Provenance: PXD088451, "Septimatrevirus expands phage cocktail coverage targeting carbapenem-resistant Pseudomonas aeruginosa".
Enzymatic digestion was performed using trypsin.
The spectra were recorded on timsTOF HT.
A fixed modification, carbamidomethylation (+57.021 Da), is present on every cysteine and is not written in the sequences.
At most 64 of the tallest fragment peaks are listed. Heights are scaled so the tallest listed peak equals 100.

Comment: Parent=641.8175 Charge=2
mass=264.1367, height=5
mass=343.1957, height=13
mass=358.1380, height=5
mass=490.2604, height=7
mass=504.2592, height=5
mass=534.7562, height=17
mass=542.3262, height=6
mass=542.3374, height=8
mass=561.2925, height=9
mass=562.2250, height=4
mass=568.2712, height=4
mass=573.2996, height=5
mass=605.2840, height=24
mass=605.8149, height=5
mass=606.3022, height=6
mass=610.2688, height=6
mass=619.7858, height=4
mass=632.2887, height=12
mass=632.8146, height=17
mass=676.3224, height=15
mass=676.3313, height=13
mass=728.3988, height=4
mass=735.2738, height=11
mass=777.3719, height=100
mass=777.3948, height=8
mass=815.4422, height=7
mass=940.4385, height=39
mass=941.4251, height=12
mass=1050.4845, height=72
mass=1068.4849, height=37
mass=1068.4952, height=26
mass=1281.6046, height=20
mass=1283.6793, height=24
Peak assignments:
ion	m/z
y7	777.37
y9-H2O	1050.48
y8	940.44
y9	1068.50
y5	605.28
y9(2+)	534.76
parent-H2O(2+)	632.81
y6	676.32
b3	343.20
y4	490.26
First choice: TIQYTADSVER
Assignment confidence: 99%
Modifications: none
Theoretical neutral mass: 1281.6201 Da
Precursor mass error: +0.3 ppm
Intensity explained: 60%
Order taken from the database: T1-I2, S8-R11